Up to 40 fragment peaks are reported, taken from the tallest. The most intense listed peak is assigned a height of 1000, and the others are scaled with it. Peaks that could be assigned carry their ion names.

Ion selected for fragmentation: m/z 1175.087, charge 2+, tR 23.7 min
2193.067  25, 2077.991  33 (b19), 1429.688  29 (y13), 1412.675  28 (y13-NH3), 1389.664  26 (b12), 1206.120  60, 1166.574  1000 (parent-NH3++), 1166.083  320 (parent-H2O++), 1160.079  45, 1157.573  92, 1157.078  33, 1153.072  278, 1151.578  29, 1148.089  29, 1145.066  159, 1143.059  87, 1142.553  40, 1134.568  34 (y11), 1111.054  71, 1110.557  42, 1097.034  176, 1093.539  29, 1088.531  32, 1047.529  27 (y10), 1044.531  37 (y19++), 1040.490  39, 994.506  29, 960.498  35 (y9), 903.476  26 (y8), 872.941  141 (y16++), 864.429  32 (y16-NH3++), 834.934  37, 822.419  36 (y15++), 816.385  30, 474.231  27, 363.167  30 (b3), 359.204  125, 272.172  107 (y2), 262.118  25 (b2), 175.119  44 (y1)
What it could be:
- FNTLETTLTH(cam)SSGPASYGRPR, probability 0.75
Measured neutral mass: 2348.159 Da

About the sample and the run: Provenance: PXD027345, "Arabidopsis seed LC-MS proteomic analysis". The sample was obtained from Arabidopsis thaliana. The sample: strain: Columbia-0; material: germinating seeds; genotype: wild type; extract: total protein, chloroform/methanol precipitation, tryptic digest. Digestion of the proteins employed trypsin. Instrument: Q Exactive HF; fragmentation: HCD.